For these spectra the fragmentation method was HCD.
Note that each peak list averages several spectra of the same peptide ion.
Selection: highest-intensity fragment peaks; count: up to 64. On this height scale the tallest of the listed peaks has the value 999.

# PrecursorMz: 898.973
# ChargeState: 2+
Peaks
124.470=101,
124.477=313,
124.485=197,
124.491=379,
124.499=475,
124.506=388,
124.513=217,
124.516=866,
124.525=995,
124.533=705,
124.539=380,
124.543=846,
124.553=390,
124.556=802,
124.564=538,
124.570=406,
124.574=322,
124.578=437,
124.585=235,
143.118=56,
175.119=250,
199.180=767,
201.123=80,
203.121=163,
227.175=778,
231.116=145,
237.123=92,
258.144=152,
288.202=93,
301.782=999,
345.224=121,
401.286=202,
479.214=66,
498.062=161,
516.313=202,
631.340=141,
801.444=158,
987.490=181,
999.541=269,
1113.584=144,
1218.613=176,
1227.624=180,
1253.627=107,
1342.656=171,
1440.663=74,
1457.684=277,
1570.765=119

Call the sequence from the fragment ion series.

The precursor at m/z 898.973, charge 2+, has a neutral mass of 1795.931 Da.

The y ions, taken from the C-terminus, build up from water plus a proton (19.018):
y1 175.119: +156.101 = R
y2 288.202: +113.083 = L/I
y3 401.286: +113.084 = L/I
y4 516.313: +115.027 = D
y5 631.340: +115.027 = D
y7 801.444: +170.104 = a gap that could be A + V, or G + L/I
y9 999.541: +198.097 = a gap that could be P + T
y10 1113.584: +114.043 = N
y11 1227.624: +114.040 = N
y12 1342.656: +115.032 = D
y13 1457.684: +115.028 = D
y14 1570.765: +113.081 = L/I
Taking the last y ion from MH+ leaves 226.17 = a mass that would fit L/I + L/I

Together the steps give <226.17>LDDNN<198.097><170.104>DDLLR, with each open stretch written as its mass. L stands for leucine or isoleucine, which have the same mass.

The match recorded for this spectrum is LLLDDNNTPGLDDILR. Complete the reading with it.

LL weighs 226.168, for the gap of 226.17.
TP weighs 198.100, for the gap of 198.097.
GL weighs 170.106, for the gap of 170.104.
Whole peptide: calculated 1795.932 Da, measured 1795.931.

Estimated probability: 99%
Assignments: y1 +R (175.119); y2 +L (288.202); y3 +I (401.286); y4 +D (516.313); y5 +D (631.340); y7 +GL (801.444); y9 +TP (999.541); y10 +N (1113.584); y11 +N (1227.624); y12 +D (1342.656); y13 +D (1457.684); y14 +L (1570.765); b2 +LL (227.175); y13-NH3 (1440.663); a2 (199.180)